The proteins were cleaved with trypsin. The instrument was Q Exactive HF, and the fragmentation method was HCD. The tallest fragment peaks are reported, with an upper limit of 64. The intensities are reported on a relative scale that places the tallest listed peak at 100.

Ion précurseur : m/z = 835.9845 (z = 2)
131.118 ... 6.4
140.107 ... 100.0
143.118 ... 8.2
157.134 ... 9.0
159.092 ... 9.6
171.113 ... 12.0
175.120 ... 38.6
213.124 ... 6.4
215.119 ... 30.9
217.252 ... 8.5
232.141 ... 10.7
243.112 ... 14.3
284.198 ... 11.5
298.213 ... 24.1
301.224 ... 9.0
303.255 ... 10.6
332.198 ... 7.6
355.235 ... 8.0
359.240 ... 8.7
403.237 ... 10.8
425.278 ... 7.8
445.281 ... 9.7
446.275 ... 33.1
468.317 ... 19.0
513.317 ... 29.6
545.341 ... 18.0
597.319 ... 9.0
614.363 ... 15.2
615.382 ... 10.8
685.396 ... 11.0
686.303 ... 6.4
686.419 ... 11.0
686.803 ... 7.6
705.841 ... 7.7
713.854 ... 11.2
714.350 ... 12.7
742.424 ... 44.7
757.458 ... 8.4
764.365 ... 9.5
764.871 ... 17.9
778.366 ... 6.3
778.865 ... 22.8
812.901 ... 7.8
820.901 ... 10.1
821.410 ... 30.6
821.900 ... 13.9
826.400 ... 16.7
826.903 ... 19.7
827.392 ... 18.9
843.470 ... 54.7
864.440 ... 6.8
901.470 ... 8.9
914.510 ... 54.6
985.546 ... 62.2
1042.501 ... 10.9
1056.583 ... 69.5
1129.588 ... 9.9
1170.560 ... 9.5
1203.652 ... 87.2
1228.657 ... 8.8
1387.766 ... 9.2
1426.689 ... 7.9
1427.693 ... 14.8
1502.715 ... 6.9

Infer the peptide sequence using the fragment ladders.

Neutral mass 1669.954 Da (precursor m/z 835.9845, 2+).

With water plus a proton (19.018) as the starting point, the y ladder from the C-terminus reads:
y1 175.120: +156.102 = R
y2 232.141: +57.021 = G
y? 513.317: +281.176 = a gap, not read here
y? 614.363: +101.046 = T
y? 685.396: +71.033 = A
y? 742.424: +57.028 = G
y? 843.470: +101.046 = T
y? 914.510: +71.040 = A
y? 985.546: +71.036 = A
y? 1056.583: +71.037 = A
y? 1203.652: +147.069 = F
y? 1387.766: +184.114 = a mass that would fit A + L/I
Last y ion to whole peptide (MH+): 283.20 = a gap, not read here

b ladder as read from the N-terminus, with a proton (1.007) as the base:
b2 171.113: +170.106 = a mass that would fit A + V, or G + L/I
b3 284.198: +113.085 = L/I
b? 468.317: +184.119 = a mass that would fit A + L/I
b? 615.382: +147.065 = F
b? 686.419: +71.037 = A
b? 757.458: +71.039 = A

These steps get as far as [170.106 Da]L[184.119 Da]FAAATGAT[281.176 Da]GR, leaving the gaps open. Leu and Ile weigh the same, so both are written L.

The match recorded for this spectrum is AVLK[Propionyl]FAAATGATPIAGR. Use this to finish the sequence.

170.106 Da is AV, whose residues add up to 170.106.
184.119 Da is K[Propionyl], whose residues add up to 184.121.
281.176 Da is PIA, whose residues add up to 281.174.
Peptide mass: 1669.952 Da (calculated).

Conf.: 90%
Fragment assignments:
ion	m/z
y13	1203.652
y12	1056.583
y11	985.546
y9	843.470
y10	914.510
y8	742.424
y1	175.120
y5	513.317
internal-LK[Propionyl]	298.213
b4	468.317
y6	614.363
b2	171.113
b3	284.198
y7	685.396
b6	686.419
b5	615.382
internal-K[Propionyl]FA	403.237
y2	232.141
internal-LK[Propionyl]F	445.281
y14	1387.766
b7	757.458
a2	143.118
internal-K[Propionyl]F	332.198